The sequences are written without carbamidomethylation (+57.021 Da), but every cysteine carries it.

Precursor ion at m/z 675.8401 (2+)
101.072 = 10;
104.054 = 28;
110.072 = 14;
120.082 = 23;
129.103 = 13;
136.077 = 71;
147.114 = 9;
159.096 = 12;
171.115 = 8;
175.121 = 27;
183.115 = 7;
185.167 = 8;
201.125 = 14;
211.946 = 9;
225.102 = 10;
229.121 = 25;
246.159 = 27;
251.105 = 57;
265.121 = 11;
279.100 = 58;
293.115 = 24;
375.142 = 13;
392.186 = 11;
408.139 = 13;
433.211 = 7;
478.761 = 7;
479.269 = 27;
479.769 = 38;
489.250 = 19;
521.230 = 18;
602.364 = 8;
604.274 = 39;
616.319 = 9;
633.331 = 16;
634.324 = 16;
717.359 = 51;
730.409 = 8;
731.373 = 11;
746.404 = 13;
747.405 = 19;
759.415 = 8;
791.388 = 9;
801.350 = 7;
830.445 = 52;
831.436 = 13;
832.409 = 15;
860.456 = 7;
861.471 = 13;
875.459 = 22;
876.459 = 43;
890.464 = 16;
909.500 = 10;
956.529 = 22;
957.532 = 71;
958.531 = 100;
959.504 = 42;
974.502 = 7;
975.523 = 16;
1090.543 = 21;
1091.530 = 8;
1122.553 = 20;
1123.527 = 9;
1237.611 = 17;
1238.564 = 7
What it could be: {"IDYELIDQDAR": "99%"}
Modifications: none | Molecular formula: C58H91N15O22 | Calculated monoisotopic mass: 1349.6463 Da | Intensity explained: 29% | Bond coverage: 8 of 10 | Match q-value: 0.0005 | Protein's organism: Homo sapiens | Stretches of unproven order: I1-D2, Q8-D9
Explained peaks:
101.072 immonium Q
136.077 immonium Y
175.121 y1+
201.125 a2+
229.121 b2+
246.159 y2+
392.186 b3+
489.250 y4+
521.230 b4+
604.274 y5+
717.359 y6+
747.405 b6+
830.445 y7+
1122.553 y9+

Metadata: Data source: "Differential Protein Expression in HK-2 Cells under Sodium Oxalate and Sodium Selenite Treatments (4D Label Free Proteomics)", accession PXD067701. Sample organism: Homo sapiens. Proteins were proteolysed with trypsin. Tandem mass spectra were obtained on Q Exactive by means of HCD fragmentation.